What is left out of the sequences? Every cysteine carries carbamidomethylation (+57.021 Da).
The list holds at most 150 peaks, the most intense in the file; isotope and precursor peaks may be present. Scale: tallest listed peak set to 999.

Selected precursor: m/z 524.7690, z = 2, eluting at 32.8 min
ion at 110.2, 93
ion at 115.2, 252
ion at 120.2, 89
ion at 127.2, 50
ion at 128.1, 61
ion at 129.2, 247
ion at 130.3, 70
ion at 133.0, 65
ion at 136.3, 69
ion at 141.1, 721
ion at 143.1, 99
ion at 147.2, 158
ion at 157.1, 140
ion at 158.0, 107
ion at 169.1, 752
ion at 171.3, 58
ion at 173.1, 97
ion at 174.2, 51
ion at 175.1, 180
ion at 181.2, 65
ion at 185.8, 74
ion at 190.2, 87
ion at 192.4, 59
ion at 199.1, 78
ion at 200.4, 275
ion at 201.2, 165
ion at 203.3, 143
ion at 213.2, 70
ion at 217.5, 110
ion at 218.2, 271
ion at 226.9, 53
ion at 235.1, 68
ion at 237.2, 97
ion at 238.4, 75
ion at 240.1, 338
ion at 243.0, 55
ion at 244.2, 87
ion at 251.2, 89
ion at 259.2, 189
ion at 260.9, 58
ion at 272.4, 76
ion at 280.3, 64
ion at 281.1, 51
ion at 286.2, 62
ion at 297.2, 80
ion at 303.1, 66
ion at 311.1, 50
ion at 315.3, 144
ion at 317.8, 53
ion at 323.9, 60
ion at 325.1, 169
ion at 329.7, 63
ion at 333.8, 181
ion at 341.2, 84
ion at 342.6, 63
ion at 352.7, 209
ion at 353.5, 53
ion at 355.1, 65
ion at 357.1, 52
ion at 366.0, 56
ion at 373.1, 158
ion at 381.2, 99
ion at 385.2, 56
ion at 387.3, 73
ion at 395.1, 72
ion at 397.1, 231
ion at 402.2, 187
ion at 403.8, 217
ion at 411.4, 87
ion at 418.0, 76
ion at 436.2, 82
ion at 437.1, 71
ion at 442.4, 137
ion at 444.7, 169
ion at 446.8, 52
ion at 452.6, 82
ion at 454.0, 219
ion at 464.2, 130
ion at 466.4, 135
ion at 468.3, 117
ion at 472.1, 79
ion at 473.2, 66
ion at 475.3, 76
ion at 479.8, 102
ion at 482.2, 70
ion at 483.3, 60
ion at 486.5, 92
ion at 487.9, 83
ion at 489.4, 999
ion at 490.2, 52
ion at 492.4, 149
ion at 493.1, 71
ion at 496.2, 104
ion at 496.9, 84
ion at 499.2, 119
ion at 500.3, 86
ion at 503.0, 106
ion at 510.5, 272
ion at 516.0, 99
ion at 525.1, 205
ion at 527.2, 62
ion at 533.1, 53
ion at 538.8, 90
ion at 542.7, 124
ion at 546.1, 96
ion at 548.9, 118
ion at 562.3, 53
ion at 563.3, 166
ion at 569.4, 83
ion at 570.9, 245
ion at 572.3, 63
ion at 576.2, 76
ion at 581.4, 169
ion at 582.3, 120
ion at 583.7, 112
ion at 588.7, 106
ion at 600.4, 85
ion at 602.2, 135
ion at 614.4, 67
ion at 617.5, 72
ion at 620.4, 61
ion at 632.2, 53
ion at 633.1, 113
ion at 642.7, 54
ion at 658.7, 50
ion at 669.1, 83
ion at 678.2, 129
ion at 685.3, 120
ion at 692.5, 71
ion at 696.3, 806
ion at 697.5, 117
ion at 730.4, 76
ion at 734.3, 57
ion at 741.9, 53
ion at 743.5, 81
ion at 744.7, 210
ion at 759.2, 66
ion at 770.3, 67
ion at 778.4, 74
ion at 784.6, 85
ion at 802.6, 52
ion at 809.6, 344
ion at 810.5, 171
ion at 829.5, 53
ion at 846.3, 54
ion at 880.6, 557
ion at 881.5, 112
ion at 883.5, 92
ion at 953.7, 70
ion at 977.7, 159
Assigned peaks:
ion	m/z
y1 +K	147.2
y2 +A	218.2
y5 +AYE	581.4
y6 +D	696.3
y7 +I	809.6
y8 +A	880.6
y9 +P	977.7
y9^2	489.4
b2 +AP	169.1
b3 +A	240.1
b5 +ID	468.3
y1-H2O	129.2
a2	141.1
p-H2O^2	516.0
y6 isotope	697.5
y7 isotope	810.5
y8 isotope	881.5
Shortlist:
* APAIDAYEAK	secure
Modifications: none
Molecular formula: C47H73N11O16
Error: -0.2 ppm
Share of listed intensity explained: 32%
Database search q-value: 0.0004
Source protein: 3-isopropylmalate dehydratase small subunit (leuD, A9VZG4)
Observed mass: 1047.523 Da
Order not fixed by the main ion series: A6-E8

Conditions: The sample was prepared from Methylorubrum extorquens PA1. The sample: strain: PA1; material: bacterial cells. Digestion was done with trypsin. MS/MS on Orbitrap Fusion, fragmentation by HCD. Low-resolution MS/MS; allow 0.5 m/z on fragment masses.